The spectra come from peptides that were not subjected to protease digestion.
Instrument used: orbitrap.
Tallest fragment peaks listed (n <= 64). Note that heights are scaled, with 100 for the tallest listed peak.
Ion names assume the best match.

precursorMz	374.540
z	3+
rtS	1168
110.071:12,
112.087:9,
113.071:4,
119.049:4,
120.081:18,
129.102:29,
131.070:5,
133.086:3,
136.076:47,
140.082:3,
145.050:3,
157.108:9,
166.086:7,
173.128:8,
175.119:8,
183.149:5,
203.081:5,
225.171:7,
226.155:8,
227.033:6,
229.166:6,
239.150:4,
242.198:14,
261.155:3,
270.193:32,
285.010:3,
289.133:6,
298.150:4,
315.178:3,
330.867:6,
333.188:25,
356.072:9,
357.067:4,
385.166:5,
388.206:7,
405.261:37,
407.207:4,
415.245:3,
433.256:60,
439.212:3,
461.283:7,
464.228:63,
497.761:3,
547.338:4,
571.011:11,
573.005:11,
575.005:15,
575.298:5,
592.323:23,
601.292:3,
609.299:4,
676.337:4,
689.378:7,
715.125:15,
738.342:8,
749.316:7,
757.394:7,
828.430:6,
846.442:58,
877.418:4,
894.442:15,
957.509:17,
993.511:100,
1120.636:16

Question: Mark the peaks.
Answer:
166.086	y1 +F
609.299	y5
738.342	y6 +E
894.442	y7 +R
993.511	y8 +V
877.418	y7-NH3
439.212	y7-NH3 2+
112.087	imm(R-NH3)
120.081	imm(F)

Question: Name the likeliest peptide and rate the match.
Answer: KVRESERAF [very strong]

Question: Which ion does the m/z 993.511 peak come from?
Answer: m/z 993.511 is identified as y8, representing the last 8 residues (VRESERAF), charge 1+.